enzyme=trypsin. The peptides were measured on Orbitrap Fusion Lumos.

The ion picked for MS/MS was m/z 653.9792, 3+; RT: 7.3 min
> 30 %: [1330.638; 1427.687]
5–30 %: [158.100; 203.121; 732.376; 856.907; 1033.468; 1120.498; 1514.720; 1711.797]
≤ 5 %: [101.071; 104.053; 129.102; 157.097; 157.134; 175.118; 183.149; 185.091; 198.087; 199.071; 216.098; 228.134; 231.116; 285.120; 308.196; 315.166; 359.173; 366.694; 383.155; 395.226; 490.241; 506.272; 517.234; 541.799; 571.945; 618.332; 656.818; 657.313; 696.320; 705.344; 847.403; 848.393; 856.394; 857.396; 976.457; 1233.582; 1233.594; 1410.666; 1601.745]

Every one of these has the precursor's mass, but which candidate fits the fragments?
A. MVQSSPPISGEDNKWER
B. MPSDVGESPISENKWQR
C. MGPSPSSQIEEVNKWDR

Choice A (MVQSSPPISGEDNKWER).

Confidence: high
Fragment ions: immonium Q at 101.071, immonium M at 104.053, int(SP-CO) at 157.097, y1+ at 175.118, int(SP) at 185.091, int(QS-H2O) at 198.087, a2+ at 203.121, int(QS) at 216.098, int(VQ) at 228.134, b2+ at 231.116, int(PPI) at 308.196, int(VQS) at 315.166, b3+ at 359.173, y5++ at 366.694, int(SPPI) at 395.226, y3+ at 490.241, y8++ at 517.234, y4+ at 618.332, y11-H2O++ at 656.818, y11-NH3++ at 657.313, y12-H2O++ at 705.344, y5+ at 732.376, y6+ at 847.403, y8+ at 1033.468, y9+ at 1120.498, y10+ at 1233.582, y11+ at 1330.638, y12-NH3+ at 1410.666, y12+ at 1427.687, y13+ at 1514.720, y14+ at 1601.745, y15-H2O+ at 1711.797